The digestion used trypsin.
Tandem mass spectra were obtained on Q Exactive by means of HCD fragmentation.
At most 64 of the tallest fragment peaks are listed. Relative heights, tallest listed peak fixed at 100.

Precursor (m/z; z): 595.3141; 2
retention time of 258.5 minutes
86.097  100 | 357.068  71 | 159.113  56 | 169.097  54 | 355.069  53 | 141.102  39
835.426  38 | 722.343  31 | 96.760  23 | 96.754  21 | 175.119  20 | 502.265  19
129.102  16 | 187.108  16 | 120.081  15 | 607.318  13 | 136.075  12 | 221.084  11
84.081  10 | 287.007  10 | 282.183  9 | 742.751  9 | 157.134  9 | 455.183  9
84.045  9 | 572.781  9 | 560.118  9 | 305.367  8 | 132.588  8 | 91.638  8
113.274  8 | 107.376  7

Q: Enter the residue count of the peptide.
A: Its length is 11 residues.

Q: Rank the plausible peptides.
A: SVPALDGLFDR (99%)

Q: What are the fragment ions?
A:
175.119  y1+ +R
607.318  y5+
722.343  y6+ +D
835.426  y7+ +L
502.265  y9++ +PA
187.108  b2+ +SV
169.097  b2-H2O+
159.113  a2+
282.183  internal-PAL
86.097  imm L/I
120.081  imm F

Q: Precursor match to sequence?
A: Compared with the calculated m/z (595.3142), the error amounts to -0.2 ppm.

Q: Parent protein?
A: Uncharacterized protein (TRIADDRAFT_63899, B3RW73, Trichoplax adhaerens), residues 176 to 186.

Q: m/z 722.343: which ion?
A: m/z 722.343 is assigned as y6+, that is, the last 6 residues (DGLFDR), charge 1+.